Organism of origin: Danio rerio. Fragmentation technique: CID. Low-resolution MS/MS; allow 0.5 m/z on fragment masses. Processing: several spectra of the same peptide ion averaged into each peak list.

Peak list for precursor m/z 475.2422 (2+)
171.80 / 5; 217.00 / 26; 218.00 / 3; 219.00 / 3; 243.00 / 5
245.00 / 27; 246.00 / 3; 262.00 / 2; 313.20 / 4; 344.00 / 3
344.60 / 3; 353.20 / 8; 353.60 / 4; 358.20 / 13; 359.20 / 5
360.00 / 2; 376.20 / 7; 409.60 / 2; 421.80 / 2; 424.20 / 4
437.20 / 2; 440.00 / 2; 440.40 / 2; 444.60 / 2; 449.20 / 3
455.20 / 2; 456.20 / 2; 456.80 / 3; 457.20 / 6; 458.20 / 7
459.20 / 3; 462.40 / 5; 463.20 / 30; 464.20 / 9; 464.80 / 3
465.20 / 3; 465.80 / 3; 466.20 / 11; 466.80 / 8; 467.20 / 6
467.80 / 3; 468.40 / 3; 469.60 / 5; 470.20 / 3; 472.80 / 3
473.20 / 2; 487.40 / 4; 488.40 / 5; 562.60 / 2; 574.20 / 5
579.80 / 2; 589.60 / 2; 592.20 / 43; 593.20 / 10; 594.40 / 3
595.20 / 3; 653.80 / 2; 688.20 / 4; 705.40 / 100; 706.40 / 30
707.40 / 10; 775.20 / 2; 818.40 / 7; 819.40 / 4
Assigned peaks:
- a2, 217.00
- b2 or y2-NH3, 245.00
- y6^2, 353.20
- b3, 358.20
- y3, 376.20
- y4, 463.20
- y4+i, 464.20
- prec-H2O^2, 466.20
- y5, 592.20
- y5+i, 593.20
- y6, 705.40
- y6+i, 706.40
- y7, 818.40
- y7+i, 819.40
Match: MLLESNSR - 99%
Modified residues: none | Elemental formula: C38H68N12O14S | Order not fixed by the main ion series: N6-R8